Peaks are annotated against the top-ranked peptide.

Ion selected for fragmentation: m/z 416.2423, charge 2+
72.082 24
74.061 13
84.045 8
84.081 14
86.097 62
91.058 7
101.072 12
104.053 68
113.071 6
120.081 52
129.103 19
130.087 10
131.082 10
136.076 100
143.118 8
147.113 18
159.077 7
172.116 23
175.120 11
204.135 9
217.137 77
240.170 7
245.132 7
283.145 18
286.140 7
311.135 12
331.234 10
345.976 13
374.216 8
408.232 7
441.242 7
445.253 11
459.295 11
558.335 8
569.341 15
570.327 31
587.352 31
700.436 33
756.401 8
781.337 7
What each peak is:
217.137 a2
104.053 M immonium
86.097 L/I immonium
700.436 y6
570.327 y5-NH3
587.352 y5
129.103 y1-H2O
147.113 y1
84.081 K-NH3 immonium
101.072 Q immonium
459.295 y4
331.234 y3
130.087 y1-NH3
84.045 Q-NH3 immonium
245.132 b2
Top hit: MLQQALK
Match confidence: almost certain
Close rivals: none in contention
Calculated monoisotopic mass: 830.4684 Da
Backbone bonds with an ion: 5 of 6
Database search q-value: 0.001

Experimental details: Material from Enterobacter cloacae was analysed. Sample details: strain: ATCC 23355; material: cell lysate; extract: streptavidin enrichment of click-labelled proteins. The proteins had been digested by trypsin. Recorded on Q Exactive Plus. Processing: isotope clusters collapsed and converted to charge 1; other peaks left as measured.